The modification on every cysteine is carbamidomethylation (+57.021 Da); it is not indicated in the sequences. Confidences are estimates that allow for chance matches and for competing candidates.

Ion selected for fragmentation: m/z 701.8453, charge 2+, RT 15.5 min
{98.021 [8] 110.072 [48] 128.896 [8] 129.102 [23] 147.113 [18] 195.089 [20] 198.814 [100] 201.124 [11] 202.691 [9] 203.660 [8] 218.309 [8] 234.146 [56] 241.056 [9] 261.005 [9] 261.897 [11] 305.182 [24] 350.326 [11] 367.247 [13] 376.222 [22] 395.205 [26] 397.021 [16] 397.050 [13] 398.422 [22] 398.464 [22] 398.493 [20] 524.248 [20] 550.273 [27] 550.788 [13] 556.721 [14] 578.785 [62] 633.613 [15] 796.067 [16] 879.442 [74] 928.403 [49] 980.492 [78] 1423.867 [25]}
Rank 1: VEGHTSTSEVAASK
Reliability: 0.99
Modifications: none
Molecular formula: C57H95N17O24
Calculated mass: 1401.6736 Da
Cleavages seen: 7 of 13
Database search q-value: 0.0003
Order taken from the database: V1-H4, S6-E9
Explained peaks: 110.072 H immonium | 129.102 y1-H2O+ | 147.113 y1+ | 195.089 int. GH | 201.124 a2+ | 234.146 y2+ | 305.182 y3+ | 376.222 y4+ | 524.248 b5+ | 550.273 y11-H2O++ | 578.785 y12-H2O++ | 879.442 y9+ | 928.403 b9+ | 980.492 y10+

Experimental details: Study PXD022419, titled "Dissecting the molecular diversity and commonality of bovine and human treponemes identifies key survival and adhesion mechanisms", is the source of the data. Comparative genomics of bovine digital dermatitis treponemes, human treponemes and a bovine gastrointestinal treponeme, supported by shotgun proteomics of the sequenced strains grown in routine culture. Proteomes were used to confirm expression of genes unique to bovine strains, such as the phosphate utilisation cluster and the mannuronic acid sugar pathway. Sample details: organism: Treponema phagedenis; material: cell pellet. The proteins had been digested by trypsin. Spectrometer: Q Exactive.